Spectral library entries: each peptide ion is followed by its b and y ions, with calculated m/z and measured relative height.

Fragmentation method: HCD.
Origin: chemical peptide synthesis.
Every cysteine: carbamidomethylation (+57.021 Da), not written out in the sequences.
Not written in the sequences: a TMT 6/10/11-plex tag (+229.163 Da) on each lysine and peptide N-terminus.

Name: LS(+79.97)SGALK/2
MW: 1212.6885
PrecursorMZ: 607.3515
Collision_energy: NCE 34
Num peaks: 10
343.2543 52 b1
376.2757 100 y1
489.3598 26 y2
510.2526 10 b2
560.3969 13 y3
597.2847 4 b3
617.4184 34 y4
704.4504 66 y5
725.3433 4 b5
838.4273 9 b6

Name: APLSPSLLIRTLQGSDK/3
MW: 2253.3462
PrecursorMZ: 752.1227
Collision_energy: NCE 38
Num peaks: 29
301.2073 91 b1
376.2757 68 y1
398.2601 6 b2
491.3027 6 y2
511.3441 17 b3
578.3347 7 y3
598.3762 29 b4
623.8694 2 y9^2
635.3562 26 y4
639.4108 4 b10^2
736.9536 4 y11^2
763.4147 12 y5
780.4695 3 y12^2
782.4610 16 b6
810.5059 2 b13^2
828.9959 22 y13^2
872.5120 19 y14^2
876.4988 12 y6
895.5450 20 b7
929.0540 7 y15^2
940.0461 13 b16^2
977.5804 100 y16^2
1008.6291 12 b8
1121.7131 4 b9
1246.7317 2 y9
1359.8157 3 y10
1656.9846 8 y13
1744.0166 4 y14
1857.1007 2 y15

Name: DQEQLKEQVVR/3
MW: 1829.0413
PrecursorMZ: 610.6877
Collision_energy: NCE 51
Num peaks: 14
175.1190 100 y1
274.1874 11 y2
345.1971 64 b1
373.2558 6 y3
473.2557 43 b2
501.3144 18 y4
600.8531 10 b6^2
602.2983 51 b3
630.3569 9 y5
665.3744 8 b7^2
730.3569 52 b4
843.4410 21 b5
987.6149 2 y6
1329.7415 2 b7

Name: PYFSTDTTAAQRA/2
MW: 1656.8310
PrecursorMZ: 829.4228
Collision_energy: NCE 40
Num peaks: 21
246.1561 13 y2
327.2230 4 b1
374.2146 13 y3
445.2518 15 y4
490.2863 57 b2
516.2889 15 y5
617.3365 10 y6
637.3547 37 b3
718.3842 100 y7
724.3867 23 b4
825.4344 10 b5
833.4112 10 y8
934.4589 7 y9
940.4614 45 b6
1021.4909 15 y10
1041.5090 11 b7
1142.5568 10 b8
1168.5593 15 y11
1213.5939 6 b9
1331.6227 10 y12
1412.6896 4 b11